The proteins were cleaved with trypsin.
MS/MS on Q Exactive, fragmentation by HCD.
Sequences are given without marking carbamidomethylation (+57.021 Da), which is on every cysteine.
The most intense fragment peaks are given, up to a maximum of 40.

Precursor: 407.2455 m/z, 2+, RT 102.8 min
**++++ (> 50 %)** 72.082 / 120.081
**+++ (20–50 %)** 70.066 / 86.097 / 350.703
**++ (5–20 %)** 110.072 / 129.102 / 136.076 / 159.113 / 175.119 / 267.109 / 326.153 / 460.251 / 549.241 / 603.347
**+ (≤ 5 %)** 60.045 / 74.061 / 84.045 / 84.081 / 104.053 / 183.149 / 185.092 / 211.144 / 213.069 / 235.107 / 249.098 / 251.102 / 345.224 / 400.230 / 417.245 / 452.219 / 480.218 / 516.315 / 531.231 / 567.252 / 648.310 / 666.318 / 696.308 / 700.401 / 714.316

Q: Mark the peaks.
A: {"y1 +R": 175.119, "y3 +LE": 417.245, "y4 +V": 516.315, "y5 +S": 603.347, "y6 +P": 700.401, "y6 2+": 350.703, "b2 +LP": 211.144, "a2": 183.149, "int PS": 185.092, "immonium S": 60.045, "immonium P": 70.066, "immonium V": 72.082, "immonium E-H2O": 84.045, "immonium L/I": 86.097}

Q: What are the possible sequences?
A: LPSVLER
Reliability: strong
Alternatives: nothing close

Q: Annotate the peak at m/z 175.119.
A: The peak at m/z 175.119 is the ion y1, which here means the last residue (R), charge 1+.

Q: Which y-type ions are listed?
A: y1, y3, y4, y5 and y6.